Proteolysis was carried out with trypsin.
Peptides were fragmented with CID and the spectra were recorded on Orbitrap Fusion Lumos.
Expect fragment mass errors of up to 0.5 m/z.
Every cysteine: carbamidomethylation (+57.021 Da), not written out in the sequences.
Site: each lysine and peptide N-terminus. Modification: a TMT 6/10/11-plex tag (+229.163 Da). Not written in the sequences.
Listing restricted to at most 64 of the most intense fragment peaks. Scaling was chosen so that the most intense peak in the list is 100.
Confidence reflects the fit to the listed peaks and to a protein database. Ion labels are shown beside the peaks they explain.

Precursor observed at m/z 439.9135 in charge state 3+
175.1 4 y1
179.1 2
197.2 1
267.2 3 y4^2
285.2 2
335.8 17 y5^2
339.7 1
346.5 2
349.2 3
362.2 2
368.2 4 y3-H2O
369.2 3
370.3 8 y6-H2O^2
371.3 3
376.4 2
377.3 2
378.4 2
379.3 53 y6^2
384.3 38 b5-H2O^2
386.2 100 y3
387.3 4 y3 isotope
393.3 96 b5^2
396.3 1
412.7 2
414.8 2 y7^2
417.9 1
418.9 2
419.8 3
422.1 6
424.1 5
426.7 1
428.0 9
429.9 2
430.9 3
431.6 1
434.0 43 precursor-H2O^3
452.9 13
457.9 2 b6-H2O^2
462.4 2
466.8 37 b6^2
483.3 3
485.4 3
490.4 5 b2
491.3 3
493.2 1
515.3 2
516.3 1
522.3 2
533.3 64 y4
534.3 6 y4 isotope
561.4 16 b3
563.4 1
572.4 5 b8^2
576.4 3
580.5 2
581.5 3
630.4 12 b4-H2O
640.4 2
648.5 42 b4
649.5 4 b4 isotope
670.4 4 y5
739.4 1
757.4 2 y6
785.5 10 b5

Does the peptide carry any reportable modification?
No modification to report.

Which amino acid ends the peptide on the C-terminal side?
Arginine, R.

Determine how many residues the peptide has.
It contains 9 residues.

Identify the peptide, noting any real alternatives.
FLASHFPNR 99%

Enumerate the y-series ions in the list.
y1, y3, y4, y5, y6 and y7.

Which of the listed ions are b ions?
b2, b3, b4, b5, b6 and b8.

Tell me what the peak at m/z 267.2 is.
The peak at m/z 267.2 is y4^2: the last 4 residues (FPNR), charge 2+.